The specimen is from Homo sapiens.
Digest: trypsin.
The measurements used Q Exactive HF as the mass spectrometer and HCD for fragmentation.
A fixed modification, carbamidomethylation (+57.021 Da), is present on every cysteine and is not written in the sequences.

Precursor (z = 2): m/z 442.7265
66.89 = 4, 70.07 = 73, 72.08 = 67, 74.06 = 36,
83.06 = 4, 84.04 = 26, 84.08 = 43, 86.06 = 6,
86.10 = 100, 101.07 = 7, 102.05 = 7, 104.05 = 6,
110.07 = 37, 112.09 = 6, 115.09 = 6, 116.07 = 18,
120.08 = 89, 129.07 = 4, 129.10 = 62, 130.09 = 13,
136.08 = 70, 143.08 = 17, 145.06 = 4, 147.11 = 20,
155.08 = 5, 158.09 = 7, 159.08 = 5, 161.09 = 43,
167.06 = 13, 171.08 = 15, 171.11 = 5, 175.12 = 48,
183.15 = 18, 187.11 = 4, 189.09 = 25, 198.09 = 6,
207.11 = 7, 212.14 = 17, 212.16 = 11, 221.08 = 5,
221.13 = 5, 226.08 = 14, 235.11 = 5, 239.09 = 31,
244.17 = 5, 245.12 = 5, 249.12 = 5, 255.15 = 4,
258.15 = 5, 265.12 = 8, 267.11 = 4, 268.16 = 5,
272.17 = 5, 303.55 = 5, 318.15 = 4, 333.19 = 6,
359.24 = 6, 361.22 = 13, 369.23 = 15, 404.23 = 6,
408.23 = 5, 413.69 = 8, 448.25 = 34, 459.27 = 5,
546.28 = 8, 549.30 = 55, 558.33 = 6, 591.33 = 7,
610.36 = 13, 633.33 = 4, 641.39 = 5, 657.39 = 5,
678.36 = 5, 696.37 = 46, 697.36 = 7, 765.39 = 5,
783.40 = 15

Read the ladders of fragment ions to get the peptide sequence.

A precursor at m/z 442.7265 with charge 2+ means a neutral mass of 883.438 Da.

y series (read from the C-terminus; start 19.018, water plus a proton):
y1 175.12: +156.10 = R
y3 361.22: +186.10 = possibly S + V (order not shown)
y4 448.25: +87.03 = S
y5 549.30: +101.05 = T
y6 696.37: +147.07 = F
y7 783.40: +87.03 = S
Spacing between the final y ion and MH+: 101.05 = T

Reading, N- to C-terminus: TSFTS<186.10>R (unresolved stretches are given as masses).

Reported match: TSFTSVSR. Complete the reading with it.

- VS: calculated 186.100, observed 186.10
Calculated mass 883.440 Da; observed 883.438 Da.

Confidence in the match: 0.99
Fragment assignments: 175.12: y1+ +R, 361.22: y3+ +VS, 448.25: y4+ +S, 549.30: y5+ +T, 696.37: y6+ +F, 783.40: y7+ +S, 189.09: b2+ +TS, 158.09: y1-NH3+, 245.12: y2-NH3+, 678.36: y6-H2O+, 765.39: y7-H2O+, 171.08: b2-H2O+, 318.15: b3-H2O+, 74.06: a1+, 161.09: a2+, 72.08: immonium V, 112.09: immonium R-NH3, 120.08: immonium F